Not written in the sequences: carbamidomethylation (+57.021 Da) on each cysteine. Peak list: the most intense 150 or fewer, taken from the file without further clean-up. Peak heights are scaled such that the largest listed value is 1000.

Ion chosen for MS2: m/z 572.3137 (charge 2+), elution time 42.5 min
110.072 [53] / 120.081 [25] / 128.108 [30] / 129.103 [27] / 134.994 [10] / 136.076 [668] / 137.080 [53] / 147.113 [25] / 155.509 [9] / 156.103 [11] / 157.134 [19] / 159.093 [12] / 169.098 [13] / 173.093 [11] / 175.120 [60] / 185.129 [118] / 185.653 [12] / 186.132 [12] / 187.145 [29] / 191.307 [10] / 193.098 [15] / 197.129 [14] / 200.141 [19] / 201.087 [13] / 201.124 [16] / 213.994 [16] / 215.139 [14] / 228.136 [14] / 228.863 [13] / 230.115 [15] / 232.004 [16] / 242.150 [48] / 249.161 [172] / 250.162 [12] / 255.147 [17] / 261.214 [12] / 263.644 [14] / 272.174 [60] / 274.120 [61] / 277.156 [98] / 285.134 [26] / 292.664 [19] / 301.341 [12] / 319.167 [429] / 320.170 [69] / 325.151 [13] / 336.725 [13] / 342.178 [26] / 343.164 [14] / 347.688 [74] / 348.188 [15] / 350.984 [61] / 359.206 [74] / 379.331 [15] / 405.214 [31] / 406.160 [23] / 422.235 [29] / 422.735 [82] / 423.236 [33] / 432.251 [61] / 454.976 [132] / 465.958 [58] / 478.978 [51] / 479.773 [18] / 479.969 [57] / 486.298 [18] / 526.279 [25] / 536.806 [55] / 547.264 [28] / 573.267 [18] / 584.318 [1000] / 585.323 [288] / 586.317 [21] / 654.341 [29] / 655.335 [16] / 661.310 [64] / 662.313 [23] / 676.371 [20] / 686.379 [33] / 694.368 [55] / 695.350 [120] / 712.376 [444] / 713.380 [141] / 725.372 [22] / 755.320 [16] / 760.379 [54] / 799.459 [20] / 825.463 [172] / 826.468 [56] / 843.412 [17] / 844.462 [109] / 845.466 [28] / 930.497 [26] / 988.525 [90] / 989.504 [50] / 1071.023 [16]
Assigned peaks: y_1 +R 175.120, y_2 +P 272.174, y_3 +S 359.206, y_5 +PQ 584.318, y_5^2 292.664, y_6 +Q 712.376, y_7 +I 825.463, y_8 +Y 988.525, b_1 +(+42.01)-I 156.103, b_2 +Y 319.167, b_3 +I 432.251, y_2-NH3 255.147, y_3-NH3 342.178, y_6-H2O 694.368, y_6-NH3 695.350, y_6-H2O^2 347.688, a_1 128.108, int(IQ) 242.150, int(YI-CO) 249.161, int(YI) 277.156, int(YIQ) 405.214, immonium Y 136.076, immonium Y+i 137.080, b_2+i 320.170, y_6-H2O^2+i 348.188, y_5+i 585.323, y_6+i 713.380, y_7+i 826.468
Putative peptide: (+42.01)-IYIQPQSPR (99%)
Formula: C52H82N14O15; From protein: Regulator of G-protein signaling 13 (RGS13, O14921); Neutral mass: 1142.613 Da

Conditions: The sample material stems from Homo sapiens. Protease used: trypsin. For these spectra the fragmentation method was HCD.